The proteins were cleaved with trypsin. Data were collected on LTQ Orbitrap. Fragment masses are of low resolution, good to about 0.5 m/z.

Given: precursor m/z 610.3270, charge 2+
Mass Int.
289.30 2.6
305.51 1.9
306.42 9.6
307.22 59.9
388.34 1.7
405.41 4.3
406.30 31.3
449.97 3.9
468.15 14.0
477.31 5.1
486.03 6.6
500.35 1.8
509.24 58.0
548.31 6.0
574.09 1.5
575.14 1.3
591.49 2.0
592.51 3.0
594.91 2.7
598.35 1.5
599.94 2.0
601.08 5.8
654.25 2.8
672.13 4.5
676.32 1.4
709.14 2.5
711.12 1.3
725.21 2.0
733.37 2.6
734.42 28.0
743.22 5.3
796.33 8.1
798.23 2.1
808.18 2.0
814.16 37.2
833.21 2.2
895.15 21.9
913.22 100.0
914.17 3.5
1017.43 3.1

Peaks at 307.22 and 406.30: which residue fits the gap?
Here the gap is 99.08, a match for valine (V) with its residue mass of 99.07.

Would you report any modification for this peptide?
Yes, specifically a heavy SILAC label on K12.

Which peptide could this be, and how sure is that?
DSPSVWAAVPGK(+6.02) (0.99)

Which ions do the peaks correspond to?
307.22 is y3, 406.30 is y4, 477.31 is y5, 548.31 is y6, 734.42 is y7, 833.21 is y8, 1017.43 is y10, 509.24 is y10^2, 486.03 is b5, 672.13 is b6, 743.22 is b7, 814.16 is b8, 913.22 is b9, 468.15 is b5-H2O, 654.25 is b6-H2O, 725.21 is b7-H2O, 796.33 is b8-H2O, 895.15 is b9-H2O, 914.17 is b9 M+1

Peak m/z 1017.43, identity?
The peak at m/z 1017.43 is y10: the last 10 residues (PSVWAAVPGK), charge 1+.

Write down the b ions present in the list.
b5, b6, b7, b8 and b9.

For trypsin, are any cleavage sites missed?
There are none.